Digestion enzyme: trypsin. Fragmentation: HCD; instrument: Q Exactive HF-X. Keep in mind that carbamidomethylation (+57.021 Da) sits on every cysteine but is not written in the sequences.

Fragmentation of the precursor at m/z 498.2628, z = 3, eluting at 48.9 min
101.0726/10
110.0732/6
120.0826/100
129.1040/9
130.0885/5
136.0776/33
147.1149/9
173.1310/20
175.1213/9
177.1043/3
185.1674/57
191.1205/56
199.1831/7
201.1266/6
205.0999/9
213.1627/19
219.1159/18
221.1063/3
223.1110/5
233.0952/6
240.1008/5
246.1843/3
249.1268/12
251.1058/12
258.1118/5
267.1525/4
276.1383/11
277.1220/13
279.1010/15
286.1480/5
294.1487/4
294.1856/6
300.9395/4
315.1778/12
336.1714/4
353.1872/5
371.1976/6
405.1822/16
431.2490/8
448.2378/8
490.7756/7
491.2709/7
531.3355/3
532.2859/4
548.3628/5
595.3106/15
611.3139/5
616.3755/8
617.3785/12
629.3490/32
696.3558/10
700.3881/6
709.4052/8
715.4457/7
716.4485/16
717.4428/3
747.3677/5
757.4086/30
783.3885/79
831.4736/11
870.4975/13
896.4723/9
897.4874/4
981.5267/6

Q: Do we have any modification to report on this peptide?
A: None.

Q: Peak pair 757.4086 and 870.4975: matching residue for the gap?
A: Observed 113.0889, residue mass 113.0841, matched to leucine or isoleucine (L/I).

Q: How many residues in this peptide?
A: The peptide is 13 residues long.

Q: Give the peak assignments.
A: 147.1149 = y1 +K; 294.1856 = y2 +F; 431.2490 = y3 +H; 629.3490 = y5 +PT; 315.1778 = y5^2+; 700.3881 = y6 +A; 757.4086 = y7 +G; 870.4975 = y8 +L; 219.1159 = b2 +AF; 129.1040 = y1-H2O; 130.0885 = y1-NH3; 981.5267 = y9-NH3; 490.7756 = y9-H2O^2+; 491.2709 = y9-NH3^2+; 191.1205 = a2; 336.1714 = PTH internal; 353.1872 = EQL-H2O internal; 371.1976 = EQL internal; 405.1822 = FEQ internal; 101.0726 = immonium Q; 110.0732 = immonium H; 120.0826 = immonium F

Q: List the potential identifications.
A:
  AFFEQLGAPTHFK	99%

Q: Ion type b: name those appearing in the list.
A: b2.

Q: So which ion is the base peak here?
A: You are looking at immonium F at m/z 120.0826, which corresponds to the immonium ion of phenylalanine.

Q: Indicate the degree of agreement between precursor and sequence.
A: Calc. m/z 498.2576, error +10.4 ppm.

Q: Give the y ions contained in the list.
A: y1, y2, y3, y5, y6, y7 and y8.